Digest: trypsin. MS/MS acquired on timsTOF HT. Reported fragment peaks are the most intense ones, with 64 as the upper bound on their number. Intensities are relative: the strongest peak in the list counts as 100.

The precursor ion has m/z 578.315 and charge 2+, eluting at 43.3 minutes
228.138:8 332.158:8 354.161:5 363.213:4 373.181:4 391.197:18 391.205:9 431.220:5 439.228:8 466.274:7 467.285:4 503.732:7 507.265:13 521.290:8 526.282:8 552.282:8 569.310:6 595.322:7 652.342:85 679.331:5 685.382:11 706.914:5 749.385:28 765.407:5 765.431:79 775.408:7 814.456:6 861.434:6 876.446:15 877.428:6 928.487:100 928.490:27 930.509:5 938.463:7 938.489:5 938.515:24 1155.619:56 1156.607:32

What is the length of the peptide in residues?
Its length is 9 residues.

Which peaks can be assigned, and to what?
466.274 is y3 +YKR, 595.322 is y4 +E, 652.342 is y5 +G, 765.431 is y6 +L, 928.490 is y7 +Y, 521.290 is y8²⁺ +I, 228.138 is b2 +NI, 391.197 is b3 +Y, 373.181 is b3-H2O, 569.310 is prec-H2O²⁺, 1155.619 is prec

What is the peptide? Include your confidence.
NIYLGEYKR (secure, 99%)

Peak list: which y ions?
y3, y4, y5, y6, y7 and y8.